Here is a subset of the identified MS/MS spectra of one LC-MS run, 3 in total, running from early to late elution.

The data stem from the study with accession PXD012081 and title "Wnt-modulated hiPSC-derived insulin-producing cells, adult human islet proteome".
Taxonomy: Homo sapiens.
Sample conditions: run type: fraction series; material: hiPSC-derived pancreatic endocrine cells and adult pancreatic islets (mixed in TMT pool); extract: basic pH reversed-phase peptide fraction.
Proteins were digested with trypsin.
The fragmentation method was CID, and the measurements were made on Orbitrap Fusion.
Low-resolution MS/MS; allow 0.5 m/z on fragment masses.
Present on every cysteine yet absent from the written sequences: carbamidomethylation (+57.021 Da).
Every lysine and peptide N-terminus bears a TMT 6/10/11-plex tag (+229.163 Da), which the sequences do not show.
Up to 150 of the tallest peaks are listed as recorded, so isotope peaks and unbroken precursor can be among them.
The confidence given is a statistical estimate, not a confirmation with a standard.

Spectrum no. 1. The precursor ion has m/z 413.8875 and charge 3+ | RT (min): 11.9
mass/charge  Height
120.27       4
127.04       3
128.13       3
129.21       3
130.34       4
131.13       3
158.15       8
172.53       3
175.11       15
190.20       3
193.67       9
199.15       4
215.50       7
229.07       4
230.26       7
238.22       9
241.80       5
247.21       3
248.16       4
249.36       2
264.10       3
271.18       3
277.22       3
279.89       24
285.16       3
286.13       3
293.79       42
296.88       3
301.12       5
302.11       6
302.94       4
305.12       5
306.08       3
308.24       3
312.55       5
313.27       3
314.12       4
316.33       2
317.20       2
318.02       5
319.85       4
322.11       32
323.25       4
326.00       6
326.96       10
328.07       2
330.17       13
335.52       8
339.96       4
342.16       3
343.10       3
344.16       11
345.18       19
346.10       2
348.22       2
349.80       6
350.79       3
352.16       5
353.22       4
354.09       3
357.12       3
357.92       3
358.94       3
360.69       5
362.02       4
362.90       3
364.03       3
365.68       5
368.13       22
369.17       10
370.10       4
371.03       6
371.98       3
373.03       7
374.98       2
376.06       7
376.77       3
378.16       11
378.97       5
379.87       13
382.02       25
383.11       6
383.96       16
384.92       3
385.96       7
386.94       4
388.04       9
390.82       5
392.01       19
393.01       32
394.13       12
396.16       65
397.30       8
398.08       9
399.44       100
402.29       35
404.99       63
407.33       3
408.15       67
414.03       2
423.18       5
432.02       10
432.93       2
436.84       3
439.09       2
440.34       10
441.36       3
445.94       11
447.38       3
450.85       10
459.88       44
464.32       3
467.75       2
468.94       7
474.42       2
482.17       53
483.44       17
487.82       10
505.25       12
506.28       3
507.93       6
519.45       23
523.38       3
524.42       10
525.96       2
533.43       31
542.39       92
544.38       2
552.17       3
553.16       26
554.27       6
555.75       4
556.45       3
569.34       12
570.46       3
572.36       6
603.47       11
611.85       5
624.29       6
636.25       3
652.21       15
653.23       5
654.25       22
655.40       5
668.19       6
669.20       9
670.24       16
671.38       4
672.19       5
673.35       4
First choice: RAETACFR - 99%
Neutral mass: 1238.641 Da
Ion assignments: 175.11: y(1), 322.11: y(2), 482.17: y(3), 553.16: y(4), 654.25: y(5), 193.67: b(1)^2, 293.79: b(3)^2, 344.16: b(4)^2, 379.87: b(5)^2, 459.88: b(6)^2, 533.43: b(7)^2, 450.85: b(6)-H2O^2, 408.15: prec-H2O^3, 554.27: y(4) 13C, 655.40: y(5) 13C

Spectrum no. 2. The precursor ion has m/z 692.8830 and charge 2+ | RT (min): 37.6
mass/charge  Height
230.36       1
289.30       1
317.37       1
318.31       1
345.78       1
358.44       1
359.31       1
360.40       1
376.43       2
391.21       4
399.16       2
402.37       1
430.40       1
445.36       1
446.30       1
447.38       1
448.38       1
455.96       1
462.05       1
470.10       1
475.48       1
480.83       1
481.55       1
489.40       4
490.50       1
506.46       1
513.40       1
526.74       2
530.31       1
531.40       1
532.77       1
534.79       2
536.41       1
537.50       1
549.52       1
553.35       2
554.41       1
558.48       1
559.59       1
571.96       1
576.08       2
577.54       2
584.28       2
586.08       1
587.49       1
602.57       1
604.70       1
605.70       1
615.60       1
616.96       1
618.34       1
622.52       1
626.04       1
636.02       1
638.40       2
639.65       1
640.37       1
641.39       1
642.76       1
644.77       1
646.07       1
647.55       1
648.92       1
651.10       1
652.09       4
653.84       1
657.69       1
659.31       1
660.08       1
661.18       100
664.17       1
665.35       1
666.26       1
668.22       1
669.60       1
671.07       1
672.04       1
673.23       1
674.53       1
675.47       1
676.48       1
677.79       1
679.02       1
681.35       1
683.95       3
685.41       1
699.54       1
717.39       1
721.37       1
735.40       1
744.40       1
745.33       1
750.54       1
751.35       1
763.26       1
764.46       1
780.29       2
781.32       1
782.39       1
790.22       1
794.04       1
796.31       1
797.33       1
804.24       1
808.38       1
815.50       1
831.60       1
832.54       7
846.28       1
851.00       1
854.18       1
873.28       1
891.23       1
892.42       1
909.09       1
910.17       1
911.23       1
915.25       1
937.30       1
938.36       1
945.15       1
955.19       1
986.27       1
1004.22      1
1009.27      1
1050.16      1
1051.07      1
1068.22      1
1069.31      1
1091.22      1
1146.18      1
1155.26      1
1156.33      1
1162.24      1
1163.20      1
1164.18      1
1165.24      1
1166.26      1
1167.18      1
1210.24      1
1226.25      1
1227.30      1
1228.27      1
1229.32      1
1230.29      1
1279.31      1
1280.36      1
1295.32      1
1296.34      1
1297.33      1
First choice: SMESVM(ox)VK - 85%
Protein: DNA-directed RNA polymerase II subunit RPB1 (POLR2A, P24928) | Neutral mass: 1383.751 Da
Ion assignments: 534.79: y(7)^2, 577.54: b(3), 683.95: prec-H2O^2

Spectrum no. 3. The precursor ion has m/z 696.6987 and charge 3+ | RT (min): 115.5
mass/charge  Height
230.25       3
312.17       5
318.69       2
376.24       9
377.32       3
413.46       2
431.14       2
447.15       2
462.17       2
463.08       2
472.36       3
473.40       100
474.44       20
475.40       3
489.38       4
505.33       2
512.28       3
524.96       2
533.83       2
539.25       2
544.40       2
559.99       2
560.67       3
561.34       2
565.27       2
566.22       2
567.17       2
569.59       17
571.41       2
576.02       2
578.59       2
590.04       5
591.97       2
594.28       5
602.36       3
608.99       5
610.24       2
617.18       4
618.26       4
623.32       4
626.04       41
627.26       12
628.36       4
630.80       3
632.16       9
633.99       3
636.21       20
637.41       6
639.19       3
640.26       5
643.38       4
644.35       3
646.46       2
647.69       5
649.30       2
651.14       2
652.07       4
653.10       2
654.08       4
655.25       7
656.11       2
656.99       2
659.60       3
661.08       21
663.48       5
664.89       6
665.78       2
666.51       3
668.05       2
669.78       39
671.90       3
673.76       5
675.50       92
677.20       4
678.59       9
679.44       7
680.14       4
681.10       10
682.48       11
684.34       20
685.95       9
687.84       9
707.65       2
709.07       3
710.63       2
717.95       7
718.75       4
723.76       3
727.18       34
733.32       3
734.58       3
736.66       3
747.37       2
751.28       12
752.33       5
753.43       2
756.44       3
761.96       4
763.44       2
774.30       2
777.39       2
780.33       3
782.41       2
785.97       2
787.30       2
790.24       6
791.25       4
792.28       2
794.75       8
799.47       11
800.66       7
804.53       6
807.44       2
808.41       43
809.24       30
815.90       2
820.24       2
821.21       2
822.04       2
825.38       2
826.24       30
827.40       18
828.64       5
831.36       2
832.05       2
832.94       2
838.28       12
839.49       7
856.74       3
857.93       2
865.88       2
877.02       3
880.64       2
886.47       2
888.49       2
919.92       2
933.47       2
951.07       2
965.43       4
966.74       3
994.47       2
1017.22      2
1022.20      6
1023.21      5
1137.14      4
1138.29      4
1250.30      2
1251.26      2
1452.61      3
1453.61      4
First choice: M(ox)TSNFPVDLSDYPK - 99%
Protein: Apolipoprotein B-100 (APOB, P04114) | Neutral mass: 2087.074 Da
Ion assignments: 473.40: y(2), 636.21: y(3), 751.28: y(4), 838.28: y(5), 632.16: y(9)^2, 826.24: b(5), 569.59: b(8)^2, 626.04: b(9)^2, 669.78: b(10)^2, 1452.61: b(11), 727.18: b(11)^2, 808.41: b(12)^2, 733.32: y(4)-H2O, 799.47: b(12)-H2O^2, 376.24: y(1) or y(4)^2, 474.44: y(2) 13C, 637.41: y(3) 13C, 752.33: y(4) 13C, 827.40: b(5) 13C, 1453.61: b(11) 13C